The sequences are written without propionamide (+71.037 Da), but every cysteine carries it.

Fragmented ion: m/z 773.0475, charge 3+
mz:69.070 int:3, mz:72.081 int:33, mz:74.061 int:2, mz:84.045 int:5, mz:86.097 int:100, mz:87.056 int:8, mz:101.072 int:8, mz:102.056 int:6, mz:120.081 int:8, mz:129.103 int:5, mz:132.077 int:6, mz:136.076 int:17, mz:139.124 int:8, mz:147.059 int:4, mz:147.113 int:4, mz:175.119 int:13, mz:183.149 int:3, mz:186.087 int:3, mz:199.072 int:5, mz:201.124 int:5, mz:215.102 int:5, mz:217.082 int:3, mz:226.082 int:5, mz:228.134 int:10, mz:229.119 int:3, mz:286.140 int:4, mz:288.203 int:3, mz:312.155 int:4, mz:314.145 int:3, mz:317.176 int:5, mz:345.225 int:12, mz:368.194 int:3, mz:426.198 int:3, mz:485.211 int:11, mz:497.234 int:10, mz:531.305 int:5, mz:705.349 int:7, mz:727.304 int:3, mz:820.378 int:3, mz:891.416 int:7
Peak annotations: 175.119 [y1 +R] | 288.203 [y2 +I] | 345.225 [y3 +G] | 531.305 [y4 +W] | 705.349 [y5 +C] | 820.378 [y6 +D] | 891.416 [y7 +A] | 217.082 [b2 +ES] | 199.072 [b2-H2O] | 312.155 [b3-H2O] | 426.198 [b4-H2O] | 497.234 [b5-H2O] | 102.056 [a1] | 186.087 [int NA] | 201.124 [int SL] | 215.102 [int VD] | 228.134 [int LN] | 286.140 [int VDA] | 314.145 [int NQA] | 72.081 [imm. V] | 84.045 [imm. E-H2O] | 86.097 [imm. L/I] | 87.056 [imm. N] | 101.072 [imm. Q]
Sequence: ESLNASIVDAINQAADCWGIR
Assignment confidence: fairly confident
Modified residues: only the fixed ones | Monoisotopic mass: 2316.1168 Da | Precursor mass error: +1.6 ppm | Source protein: Stomatin-like protein 2, mitochondrial (STOML2, Q9UJZ1) | Taxon: Homo sapiens | Measured neutral mass: 2316.121 Da

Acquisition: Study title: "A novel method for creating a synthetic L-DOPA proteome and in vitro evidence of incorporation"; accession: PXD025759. Taxonomy: Homo sapiens. Conditions of this sample: strain: SH-SY5Y; material: cell lysate tryptic digest (pooled, untreated cells); treatment: none (unconverted control digest); dose: none. Proteolytic enzyme: trypsin. Acquired on Q Exactive.